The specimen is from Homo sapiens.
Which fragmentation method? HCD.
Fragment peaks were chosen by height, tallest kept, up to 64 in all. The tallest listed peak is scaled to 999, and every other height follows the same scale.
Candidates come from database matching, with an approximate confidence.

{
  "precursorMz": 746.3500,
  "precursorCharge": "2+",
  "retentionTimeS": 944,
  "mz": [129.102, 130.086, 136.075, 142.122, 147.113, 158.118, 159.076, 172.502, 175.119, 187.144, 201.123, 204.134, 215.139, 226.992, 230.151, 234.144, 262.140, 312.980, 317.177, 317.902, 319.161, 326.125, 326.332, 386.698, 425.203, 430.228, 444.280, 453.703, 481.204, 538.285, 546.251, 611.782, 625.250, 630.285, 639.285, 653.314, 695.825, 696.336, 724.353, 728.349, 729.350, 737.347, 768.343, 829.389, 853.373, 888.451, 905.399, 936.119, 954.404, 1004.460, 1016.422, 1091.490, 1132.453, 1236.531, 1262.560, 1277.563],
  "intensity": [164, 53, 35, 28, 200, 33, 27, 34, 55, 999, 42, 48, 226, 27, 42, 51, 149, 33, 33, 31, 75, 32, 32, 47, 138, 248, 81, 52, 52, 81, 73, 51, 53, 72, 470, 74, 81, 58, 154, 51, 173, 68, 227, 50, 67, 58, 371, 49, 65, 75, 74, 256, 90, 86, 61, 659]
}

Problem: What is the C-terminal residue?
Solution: Lysine, symbol K.

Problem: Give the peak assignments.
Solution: y1-H2O = 129.10; y1-NH3 = 130.09; imm Y = 136.08; y1 = 147.11; a2 = 187.14; b2 = 215.14; y2 = 262.14; y3 = 425.20; int(HDDL) = 481.20; y4 = 538.29; y9^2 = 546.25; y11-H2O^2 = 630.29; y11^2 = 639.29; y5 = 653.31; y12^2 = 695.83; b7 = 724.35; precursor-H2O^2 = 737.35; y6 = 768.34; y7 = 905.40; b9 = 954.40; y8 = 1004.46; y9 = 1091.49; y11 = 1277.56

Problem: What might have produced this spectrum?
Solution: TIGESVHDDLYDK
Posterior probability: 0.99